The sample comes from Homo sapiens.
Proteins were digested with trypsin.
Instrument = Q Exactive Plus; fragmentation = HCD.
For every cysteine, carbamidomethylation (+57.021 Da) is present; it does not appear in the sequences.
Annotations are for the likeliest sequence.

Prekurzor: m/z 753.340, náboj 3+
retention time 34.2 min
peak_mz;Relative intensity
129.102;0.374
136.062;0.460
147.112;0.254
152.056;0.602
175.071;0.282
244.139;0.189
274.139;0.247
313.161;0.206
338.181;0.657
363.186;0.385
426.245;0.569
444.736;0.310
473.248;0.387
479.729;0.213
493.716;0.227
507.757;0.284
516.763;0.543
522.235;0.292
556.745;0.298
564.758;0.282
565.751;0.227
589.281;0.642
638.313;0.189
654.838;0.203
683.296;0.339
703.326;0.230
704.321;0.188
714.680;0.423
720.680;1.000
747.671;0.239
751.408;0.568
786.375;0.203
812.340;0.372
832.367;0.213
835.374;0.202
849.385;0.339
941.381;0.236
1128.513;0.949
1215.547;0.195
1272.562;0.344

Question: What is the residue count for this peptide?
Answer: Its length is 20 residues.

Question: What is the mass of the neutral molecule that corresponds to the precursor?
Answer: Subtract 1.00728 from the m/z and multiply the result by 3: 2256.998 Da.

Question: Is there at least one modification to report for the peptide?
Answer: Yes, it has phosphorylation on S3.

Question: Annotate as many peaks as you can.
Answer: 147.112 is y1, 363.186 is y3, 589.281 is y5, 703.326 is y6, 832.367 is y7, 1128.513 is y10, 564.758 is y10 2+, 1215.547 is y11, 1272.562 is y12, 244.139 is b2, 849.385 is b7, 522.235 is b9 2+, 565.751 is b10 2+, 835.374 is b15 2+, 129.102 is y1-H2O, 313.161 is b3-H3PO4, 426.245 is b4-H3PO4, 751.408 is b7-H3PO4, 444.736 is b8-H3PO4 2+, 473.248 is b9-H3PO4 2+, 516.763 is b10-H3PO4 2+, 556.745 is b10-H2O 2+, 786.375 is b15-H3PO4 2+, 720.680 is parent-H3PO4 3+

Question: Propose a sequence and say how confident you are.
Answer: RSS[Phospho]LPLDHGSPAQENPESEK
Certainty: good, 85%
Other possibilities: RS[Phospho]SLPLDHGSPAQENPESEK - speculative, 10%
The peaks do not settle the modification site.

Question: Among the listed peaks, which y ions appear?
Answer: y1, y3, y5, y6, y7, y10, y11 and y12.